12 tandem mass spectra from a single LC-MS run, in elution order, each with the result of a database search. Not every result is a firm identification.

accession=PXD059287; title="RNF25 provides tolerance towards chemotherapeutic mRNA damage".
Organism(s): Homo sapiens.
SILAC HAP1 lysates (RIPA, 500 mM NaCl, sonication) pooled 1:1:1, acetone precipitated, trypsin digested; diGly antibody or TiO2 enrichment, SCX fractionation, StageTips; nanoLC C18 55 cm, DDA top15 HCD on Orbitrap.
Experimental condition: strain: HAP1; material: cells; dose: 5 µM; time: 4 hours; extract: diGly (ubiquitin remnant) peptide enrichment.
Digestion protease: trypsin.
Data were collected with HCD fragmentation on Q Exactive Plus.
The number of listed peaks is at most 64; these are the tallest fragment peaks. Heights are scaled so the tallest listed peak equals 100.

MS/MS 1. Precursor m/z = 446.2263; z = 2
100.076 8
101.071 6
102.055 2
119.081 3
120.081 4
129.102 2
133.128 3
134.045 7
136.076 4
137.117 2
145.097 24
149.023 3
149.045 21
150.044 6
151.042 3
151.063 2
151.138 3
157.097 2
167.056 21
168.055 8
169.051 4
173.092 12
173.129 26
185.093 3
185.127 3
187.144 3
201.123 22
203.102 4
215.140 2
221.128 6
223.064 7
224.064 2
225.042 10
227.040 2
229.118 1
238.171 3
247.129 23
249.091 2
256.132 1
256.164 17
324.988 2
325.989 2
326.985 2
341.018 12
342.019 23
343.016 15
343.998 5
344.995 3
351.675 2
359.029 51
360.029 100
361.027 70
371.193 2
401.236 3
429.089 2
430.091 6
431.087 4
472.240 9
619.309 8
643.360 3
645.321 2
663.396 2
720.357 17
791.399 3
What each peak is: 151.14 y1 +K[+4.0251], 238.17 y2 +S, 401.24 y3 +Y, 643.36 y5 +EI, 249.09 b2 +TM[+15.9949], 133.13 y1-H2O, 185.09 b2-CH4SO, 102.06 immonium E, 136.08 immonium Y
Peptide call: TM[+15.9949]EIYSK[+4.0251]
Estimated probability: 30%

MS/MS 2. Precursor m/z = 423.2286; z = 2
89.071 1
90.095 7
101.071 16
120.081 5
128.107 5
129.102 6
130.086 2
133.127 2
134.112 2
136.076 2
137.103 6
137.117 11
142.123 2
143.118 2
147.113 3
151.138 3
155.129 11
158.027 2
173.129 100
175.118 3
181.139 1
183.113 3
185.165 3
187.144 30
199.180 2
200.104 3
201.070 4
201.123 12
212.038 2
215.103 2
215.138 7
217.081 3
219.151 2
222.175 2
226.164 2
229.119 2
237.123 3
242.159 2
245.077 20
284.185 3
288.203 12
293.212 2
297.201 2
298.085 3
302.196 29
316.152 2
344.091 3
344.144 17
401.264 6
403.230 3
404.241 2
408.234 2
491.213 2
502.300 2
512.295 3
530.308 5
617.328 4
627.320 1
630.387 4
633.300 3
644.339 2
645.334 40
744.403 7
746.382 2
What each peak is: 155.13 y1 +K[+8.0142], 302.20 y2 +F, 401.26 y3 +V, 530.31 y4 +E, 645.33 y5 +D, 744.40 y6 +V, 201.12 b2 +TV, 316.15 b3 +D, 137.12 y1-H2O, 284.19 y2-H2O, 512.30 y4-H2O, 627.32 y5-H2O, 183.11 b2-H2O, 173.13 a2, 215.10 internal VD, 217.08 internal DE-CO, 229.12 internal EV, 245.08 internal DE, 344.14 internal VDE, 491.21 internal DEVF, 120.08 immonium F
Peptide call: TVDEVFK[+8.0142]
Estimated probability: 99%

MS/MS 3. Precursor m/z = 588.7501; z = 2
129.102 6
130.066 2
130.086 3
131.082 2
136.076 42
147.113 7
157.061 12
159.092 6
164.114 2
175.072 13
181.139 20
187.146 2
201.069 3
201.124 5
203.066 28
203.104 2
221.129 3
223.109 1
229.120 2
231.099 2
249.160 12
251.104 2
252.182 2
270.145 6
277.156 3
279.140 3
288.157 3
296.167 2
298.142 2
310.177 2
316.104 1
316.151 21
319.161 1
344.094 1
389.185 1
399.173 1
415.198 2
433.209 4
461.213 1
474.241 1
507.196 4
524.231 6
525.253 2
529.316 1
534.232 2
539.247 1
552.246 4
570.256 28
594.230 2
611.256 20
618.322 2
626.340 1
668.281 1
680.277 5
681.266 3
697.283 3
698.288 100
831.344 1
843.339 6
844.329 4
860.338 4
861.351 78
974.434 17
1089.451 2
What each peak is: 181.14 y1 +R[+6.0201], 296.17 y2 +D, 611.26 y4 +SC[+125.0477], 698.29 y5 +S, 861.35 y6 +Y, 974.43 y7 +L, 203.07 b2 +SD, 316.15 b3 +L, 164.11 y1-NH3, 279.14 y2-NH3, 507.20 y3-NH3, 594.23 y4-NH3, 680.28 y5-H2O, 681.27 y5-NH3, 843.34 y6-H2O, 844.33 y6-NH3, 298.14 b3-H2O, 175.07 a2, 288.16 a3, 201.12 internal DL-CO, 223.11 internal YS-CO, 229.12 internal DL, 249.16 internal LY-CO, 251.10 internal YS, 277.16 internal LY, 344.09 internal C[+125.0477]D, 136.08 immonium Y
Peptide call: SDLYSSC[+125.0477]DR[+6.0201]
Estimated probability: 90%

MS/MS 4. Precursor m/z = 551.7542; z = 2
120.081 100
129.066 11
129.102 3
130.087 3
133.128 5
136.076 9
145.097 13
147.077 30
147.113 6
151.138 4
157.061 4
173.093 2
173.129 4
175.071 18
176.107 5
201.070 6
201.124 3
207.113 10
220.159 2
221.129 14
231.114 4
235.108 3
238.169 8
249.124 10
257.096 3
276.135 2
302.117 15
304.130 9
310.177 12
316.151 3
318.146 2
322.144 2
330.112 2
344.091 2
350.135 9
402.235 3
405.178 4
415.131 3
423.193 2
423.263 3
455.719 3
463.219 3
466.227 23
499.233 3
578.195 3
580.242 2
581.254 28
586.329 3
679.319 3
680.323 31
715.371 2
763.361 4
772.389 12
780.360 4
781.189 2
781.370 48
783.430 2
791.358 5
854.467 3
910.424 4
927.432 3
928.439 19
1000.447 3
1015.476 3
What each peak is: 151.14 y1 +K[+4.0251], 238.17 y2 +S, 466.23 y3 +C[+125.0477], 581.25 y4 +D, 680.32 y5 +V, 781.37 y6 +T, 928.44 y7 +F, 1015.48 y8 +S, 175.07 b2 +SS, 322.14 b3 +F, 133.13 y1-H2O, 220.16 y2-H2O, 763.36 y6-H2O, 910.42 y7-H2O, 455.72 y7-H2O²⁺, 499.23 y8-H2O²⁺, 157.06 b2-H2O, 304.13 b3-H2O, 405.18 b4-H2O, 147.08 a2, 173.13 internal TV-CO, 201.12 internal TV, 207.11 internal SF-CO, 221.13 internal FT-CO, 231.11 internal FT-H2O, 235.11 internal SF, 249.12 internal FT, 316.15 internal TVD, 344.09 internal DC[+125.0477], 463.22 internal FTVD, 120.08 immonium F
Peptide call: SSFTVDC[+125.0477]SK[+4.0251]
Estimated probability: 90%

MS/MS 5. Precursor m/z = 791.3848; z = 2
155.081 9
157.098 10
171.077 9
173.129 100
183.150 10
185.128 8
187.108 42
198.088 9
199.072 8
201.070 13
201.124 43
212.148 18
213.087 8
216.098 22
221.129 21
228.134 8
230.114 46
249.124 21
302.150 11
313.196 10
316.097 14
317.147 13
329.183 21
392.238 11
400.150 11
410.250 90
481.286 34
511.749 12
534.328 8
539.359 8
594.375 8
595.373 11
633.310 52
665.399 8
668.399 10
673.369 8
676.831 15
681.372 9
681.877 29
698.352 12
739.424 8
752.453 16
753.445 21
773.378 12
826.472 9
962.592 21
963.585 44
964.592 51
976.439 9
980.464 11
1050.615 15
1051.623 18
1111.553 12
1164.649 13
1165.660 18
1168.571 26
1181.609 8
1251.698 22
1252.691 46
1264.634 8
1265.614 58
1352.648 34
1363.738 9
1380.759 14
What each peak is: 185.13 y1 +R[+10.0083], 539.36 y5, 668.40 y6 +E, 739.42 y7 +A, 826.47 y8 +S, 1111.55 y10 +GC[+125.0477], 1168.57 y11 +G, 1265.61 y12 +P, 633.31 y12²⁺, 1352.65 y13 +S, 676.83 y13²⁺, 230.11 b2 +TQ, 317.15 b3 +S, 213.09 b2-NH3
Peptide call: TQSPGGC[+125.0477]SAEAVLAR[+10.0083]
Estimated probability: 90%

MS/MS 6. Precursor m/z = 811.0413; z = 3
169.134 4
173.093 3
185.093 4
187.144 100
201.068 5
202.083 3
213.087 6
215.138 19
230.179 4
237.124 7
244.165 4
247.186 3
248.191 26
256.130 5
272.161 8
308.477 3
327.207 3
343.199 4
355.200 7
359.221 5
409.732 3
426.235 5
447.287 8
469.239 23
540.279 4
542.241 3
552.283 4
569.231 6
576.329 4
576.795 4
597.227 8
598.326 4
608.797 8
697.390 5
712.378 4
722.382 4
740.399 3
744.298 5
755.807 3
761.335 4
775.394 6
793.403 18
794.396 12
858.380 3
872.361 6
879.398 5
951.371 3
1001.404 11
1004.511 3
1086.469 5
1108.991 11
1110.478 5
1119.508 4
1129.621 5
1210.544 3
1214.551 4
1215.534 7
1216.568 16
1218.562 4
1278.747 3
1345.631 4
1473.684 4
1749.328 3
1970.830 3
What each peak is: 248.19 y2 +PK[+4.0251], 447.29 y4 +AQ, 576.33 y5 +E, 1004.51 y8 +C[+125.0477]SL, 1119.51 y9 +D, 1216.57 y10 +P, 608.80 y10²⁺, 1345.63 y11 +E, 1473.68 y12 +Q, 879.40 y14²⁺ +HF, 1108.99 y18²⁺, 215.14 b2 +TL, 1086.47 b9, 1215.53 b10 +E, 230.18 y2-H2O, 359.22 y3-NH3, 187.14 a2, 185.09 internal PD-CO, 202.08 internal SN, 213.09 internal PD
Peptide call: TLSNEEHFQEPDC[+125.0477]SLEAQPK[+4.0251]
Estimated probability: 90%

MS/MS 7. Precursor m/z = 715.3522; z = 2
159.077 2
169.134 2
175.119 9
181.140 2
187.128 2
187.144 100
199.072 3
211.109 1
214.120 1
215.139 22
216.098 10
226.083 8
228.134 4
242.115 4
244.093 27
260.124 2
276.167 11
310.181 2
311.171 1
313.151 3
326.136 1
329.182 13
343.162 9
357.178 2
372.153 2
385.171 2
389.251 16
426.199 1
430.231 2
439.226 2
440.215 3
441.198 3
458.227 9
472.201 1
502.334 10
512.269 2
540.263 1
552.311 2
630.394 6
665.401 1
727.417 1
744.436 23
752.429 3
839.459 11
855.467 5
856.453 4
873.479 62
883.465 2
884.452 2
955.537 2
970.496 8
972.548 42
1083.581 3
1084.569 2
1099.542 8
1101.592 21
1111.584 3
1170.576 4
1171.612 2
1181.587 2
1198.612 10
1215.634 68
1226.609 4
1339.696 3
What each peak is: 181.14 y1 +R[+6.0201], 310.18 y2 +E, 439.23 y3 +E, 552.31 y4 +L, 665.40 y5 +I, 752.43 y6 +S, 839.46 y7 +S, 970.50 y8 +M, 1099.54 y9 +E, 1170.58 y10 +A, 159.08 b2 +TG, 260.12 b3 +T, 242.12 b3-H2O, 313.15 b4-H2O
Peptide call: TGTAEMSSILEER[+6.0201]
Estimated probability: 90%

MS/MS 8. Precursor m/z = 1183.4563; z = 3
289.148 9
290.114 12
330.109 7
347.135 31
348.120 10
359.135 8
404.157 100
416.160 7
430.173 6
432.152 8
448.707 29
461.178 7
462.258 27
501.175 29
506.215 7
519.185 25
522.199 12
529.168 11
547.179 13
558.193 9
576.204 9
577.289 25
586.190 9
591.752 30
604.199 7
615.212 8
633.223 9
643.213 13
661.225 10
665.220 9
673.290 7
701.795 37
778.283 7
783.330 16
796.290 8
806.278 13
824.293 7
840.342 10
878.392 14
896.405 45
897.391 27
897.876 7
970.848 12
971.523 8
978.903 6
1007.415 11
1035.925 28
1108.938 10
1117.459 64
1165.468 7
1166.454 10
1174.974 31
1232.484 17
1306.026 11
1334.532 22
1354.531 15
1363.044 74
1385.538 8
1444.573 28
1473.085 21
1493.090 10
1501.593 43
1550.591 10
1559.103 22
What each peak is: 462.26 y3 +RMR, 577.29 y4 +D, 289.15 y4²⁺, 896.41 y7 +GFD, 448.71 y7²⁺, 506.22 y8²⁺ +D, 591.75 y10²⁺ +GN, 673.29 y11²⁺ +Y, 701.80 y12²⁺ +G, 783.33 y13²⁺ +Y, 840.34 y14²⁺ +N, 978.90 y16²⁺ +YN, 1007.42 y17²⁺ +G, 1035.93 y18²⁺ +G, 1117.46 y19²⁺ +Y, 1174.97 y20²⁺ +D, 1232.48 y21²⁺ +D, 1306.03 y22²⁺ +F, 1334.53 y23²⁺ +G, 1363.04 y24²⁺ +G, 1444.57 y25²⁺ +Y, 1473.09 y26²⁺ +G, 1501.59 y27²⁺ +G, 1559.10 y28²⁺ +D, 432.15 b5, 547.18 b6 +D, 604.20 b7 +G, 661.23 b8 +G, 824.29 b9 +Y, 878.39 y7-H2O, 1165.47 y10-NH3, 1385.54 y12-NH3, 1108.94 y19-NH3²⁺, 1166.45 y20-NH3²⁺, 1354.53 y24-NH3²⁺, 1493.09 y27-NH3²⁺, 1550.59 y28-NH3²⁺, 529.17 b6-H2O, 586.19 b7-H2O, 643.21 b8-H2O, 806.28 b9-H2O, 404.16 a5, 519.19 a6, 576.20 a7, 796.29 a9
Peptide call: GGD[-18.0106]GYDGGYGGFDDYGGYNNYGYGNDGFDDRMR
Estimated probability: 80%

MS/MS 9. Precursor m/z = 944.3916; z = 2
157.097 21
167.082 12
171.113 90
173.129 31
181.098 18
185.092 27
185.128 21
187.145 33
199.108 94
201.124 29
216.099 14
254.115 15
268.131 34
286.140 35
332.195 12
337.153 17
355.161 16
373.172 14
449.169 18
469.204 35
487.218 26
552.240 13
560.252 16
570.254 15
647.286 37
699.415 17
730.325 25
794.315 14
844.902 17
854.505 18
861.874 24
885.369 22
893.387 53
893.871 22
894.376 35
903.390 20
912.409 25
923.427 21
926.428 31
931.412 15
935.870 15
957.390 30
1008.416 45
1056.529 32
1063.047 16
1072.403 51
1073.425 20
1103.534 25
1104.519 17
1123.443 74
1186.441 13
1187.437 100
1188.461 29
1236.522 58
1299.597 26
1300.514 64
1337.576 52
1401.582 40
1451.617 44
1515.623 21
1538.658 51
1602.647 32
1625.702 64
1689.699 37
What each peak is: 185.13 y1 +R[+10.0083], 332.20 y2 +F, 560.25 y3 +C[+125.0477], 647.29 y4 +S, 794.32 y5 +M[+15.9949], 957.39 y6 +Y, 1072.40 y7 +D, 1187.44 y8 +D, 1300.51 y9 +L, 1401.58 y10 +T, 1515.62 y11 +N, 1602.65 y12 +S, 1689.70 y13 +S, 893.87 y14²⁺ +P, 199.11 b2 +TP, 286.14 b3 +S, 373.17 b4 +S, 487.22 b5 +N, 931.41 b9, 730.33 y5-CH4SO, 893.39 y6-CH4SO, 1008.42 y7-CH4SO, 1123.44 y8-CH4SO, 1236.52 y9-CH4SO, 1337.58 y10-CH4SO, 1451.62 y11-CH4SO, 1538.66 y12-CH4SO, 861.87 y14-CH4SO²⁺, 885.37 y14-NH3²⁺, 181.10 b2-H2O, 268.13 b3-H2O, 355.16 b4-H2O, 469.20 b5-H2O, 570.25 b6-H2O, 171.11 a2, 935.87 precursor-NH3²⁺, 157.10 internal PS-CO, 167.08 internal PS-H2O, 185.09 internal PS, 216.10 internal NT, 894.38 y14²⁺ M+1
Peptide call: TPSSNTLDDYM[+15.9949]SC[+125.0477]FR[+10.0083]
Estimated probability: 90%

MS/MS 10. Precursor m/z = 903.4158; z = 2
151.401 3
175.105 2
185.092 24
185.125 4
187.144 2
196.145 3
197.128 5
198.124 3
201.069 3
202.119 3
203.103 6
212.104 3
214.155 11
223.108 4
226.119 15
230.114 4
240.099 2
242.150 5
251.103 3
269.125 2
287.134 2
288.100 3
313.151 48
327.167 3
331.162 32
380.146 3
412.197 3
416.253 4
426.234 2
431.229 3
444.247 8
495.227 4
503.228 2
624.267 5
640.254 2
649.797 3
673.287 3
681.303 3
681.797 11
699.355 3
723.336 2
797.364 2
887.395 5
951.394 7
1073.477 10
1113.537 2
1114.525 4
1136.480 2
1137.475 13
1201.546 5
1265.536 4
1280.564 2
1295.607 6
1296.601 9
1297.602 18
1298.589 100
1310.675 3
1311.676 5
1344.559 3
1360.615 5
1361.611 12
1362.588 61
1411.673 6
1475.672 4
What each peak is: 185.13 y1 +R[+10.0083], 495.23 y3 +YM[+15.9949], 624.27 y4 +E, 723.34 y5 +V, 951.39 y6 +C[+125.0477], 1137.48 y7 +W, 1265.54 y8 +Q, 1362.59 y9 +P, 681.80 y9²⁺, 1475.67 y10 +I, 203.10 b2 +TT, 331.16 b3 +Q, 444.25 b4 +I, 431.23 y3-CH4SO, 887.40 y6-CH4SO, 1073.48 y7-CH4SO, 1298.59 y9-CH4SO, 649.80 y9-CH4SO²⁺, 673.29 y9-NH3²⁺, 1411.67 y10-CH4SO, 185.09 b2-H2O, 313.15 b3-H2O, 426.23 b4-H2O, 175.11 a2, 416.25 a4, 198.12 internal PQ-CO, 202.12 internal TQ-CO, 212.10 internal TQ-H2O, 214.16 internal QI-CO, 226.12 internal PQ, 230.11 internal TQ, 242.15 internal QI, 412.20 internal PQW, 640.25 internal PQWC[+125.0477]
Peptide call: TTQIPQWC[+125.0477]VEYM[+15.9949]R[+10.0083]
Estimated probability: 90%

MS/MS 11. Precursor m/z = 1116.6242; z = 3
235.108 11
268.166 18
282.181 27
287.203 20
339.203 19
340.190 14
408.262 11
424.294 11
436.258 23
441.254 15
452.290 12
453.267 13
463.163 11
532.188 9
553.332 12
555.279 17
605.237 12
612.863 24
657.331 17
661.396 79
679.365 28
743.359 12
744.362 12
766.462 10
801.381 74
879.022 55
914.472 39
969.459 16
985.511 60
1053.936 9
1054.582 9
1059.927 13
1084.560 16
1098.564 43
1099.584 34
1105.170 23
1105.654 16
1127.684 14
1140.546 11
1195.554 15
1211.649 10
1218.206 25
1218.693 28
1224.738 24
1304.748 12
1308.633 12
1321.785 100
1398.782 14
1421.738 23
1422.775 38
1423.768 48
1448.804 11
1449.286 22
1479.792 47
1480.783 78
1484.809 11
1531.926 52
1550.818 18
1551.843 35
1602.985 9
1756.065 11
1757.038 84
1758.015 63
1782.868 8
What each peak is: 1127.68 y10, 1224.74 y11 +P, 612.86 y11²⁺, 1321.79 y12 +P, 661.40 y12²⁺, 1531.93 y14 +PL, 766.46 y14²⁺, 1602.99 y15 +A, 1757.04 y17 +PG, 879.02 y17²⁺, 1105.17 y21²⁺, 1218.21 y23²⁺ +PE, 1448.80 y28²⁺, 1059.93 y31³⁺ +PLA, 268.17 b3 +GIP, 452.29 b5 +LA, 553.33 b6 +T, 1304.75 y12-NH3, 1218.69 b25-H2O²⁺, 424.29 a5, 282.18 internal PLA, 339.20 internal LPGA, 340.19 internal PEL, 436.26 internal PGAPL, 555.28 internal PLATGD, 679.37 internal PEPELL
Peptide call: GIPLATGDTSPEPELLPGAPLPPPK[+8.0142]EVINGNIK[+8.0142]
Estimated probability: 90%

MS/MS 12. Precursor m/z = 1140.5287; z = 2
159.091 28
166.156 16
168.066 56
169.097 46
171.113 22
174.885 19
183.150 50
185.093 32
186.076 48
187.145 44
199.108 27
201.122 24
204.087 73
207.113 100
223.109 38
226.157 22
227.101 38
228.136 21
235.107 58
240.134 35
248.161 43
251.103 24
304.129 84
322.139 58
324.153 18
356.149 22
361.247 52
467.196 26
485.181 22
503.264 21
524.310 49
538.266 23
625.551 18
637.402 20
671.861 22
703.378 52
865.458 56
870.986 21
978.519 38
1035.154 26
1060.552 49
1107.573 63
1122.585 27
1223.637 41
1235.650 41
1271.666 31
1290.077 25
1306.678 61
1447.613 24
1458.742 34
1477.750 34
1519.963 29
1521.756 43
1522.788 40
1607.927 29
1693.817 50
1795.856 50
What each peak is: 248.16 y2 +TK, 361.25 y3 +L, 524.31 y4 +Y, 637.40 y5 +L, 865.46 y6 +C[+125.0477], 978.52 y7 +L, 1107.57 y8 +E, 1235.65 y9 +Q, 1306.68 y10 +A, 1521.76 y12 +SQ, 1693.82 y14 +GD, 235.11 b2 +SF, 322.14 b3 +S, 304.13 b3-H2O, 467.20 b4-H2O, 207.11 a2
Peptide call: SFSYTGDSQAQELC[+125.0477]LYLTK with an M+1 precursor
Estimated probability: 90%